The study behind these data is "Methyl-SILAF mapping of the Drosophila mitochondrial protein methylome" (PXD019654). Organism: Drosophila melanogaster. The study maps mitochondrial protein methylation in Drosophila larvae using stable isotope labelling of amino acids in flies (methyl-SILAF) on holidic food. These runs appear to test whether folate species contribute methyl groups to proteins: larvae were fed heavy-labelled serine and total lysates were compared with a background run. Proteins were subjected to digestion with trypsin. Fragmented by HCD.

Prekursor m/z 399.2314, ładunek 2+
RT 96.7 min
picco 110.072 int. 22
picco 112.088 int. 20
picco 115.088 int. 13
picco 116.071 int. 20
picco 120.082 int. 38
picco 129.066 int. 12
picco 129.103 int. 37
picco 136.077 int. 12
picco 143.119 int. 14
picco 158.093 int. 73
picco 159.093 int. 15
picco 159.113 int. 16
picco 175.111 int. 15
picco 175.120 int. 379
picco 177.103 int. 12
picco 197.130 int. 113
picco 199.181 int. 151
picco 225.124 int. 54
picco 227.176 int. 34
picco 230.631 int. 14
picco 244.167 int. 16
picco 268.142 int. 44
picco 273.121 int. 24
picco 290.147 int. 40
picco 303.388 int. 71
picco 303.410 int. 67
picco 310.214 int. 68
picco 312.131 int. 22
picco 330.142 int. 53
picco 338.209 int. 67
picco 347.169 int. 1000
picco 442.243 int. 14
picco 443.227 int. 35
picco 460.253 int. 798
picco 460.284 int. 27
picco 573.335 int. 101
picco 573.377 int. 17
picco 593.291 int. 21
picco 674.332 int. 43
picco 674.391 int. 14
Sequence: [-17.0265]-QIIVEGR, probability 70%
Measured neutral mass: 796.448 Da
Peak identities: 112.088 is imm. R-NH3, 158.093 is y1-NH3, 175.120 is y1, 197.130 is a2, 199.181 is int(II-CO), 225.124 is b2, 227.176 is int(II), 230.631 is y4^2, 310.214 is a3, 338.209 is b3, 442.243 is y4-H2O, 443.227 is y4-NH3, 460.253 is y4, 573.335 is y5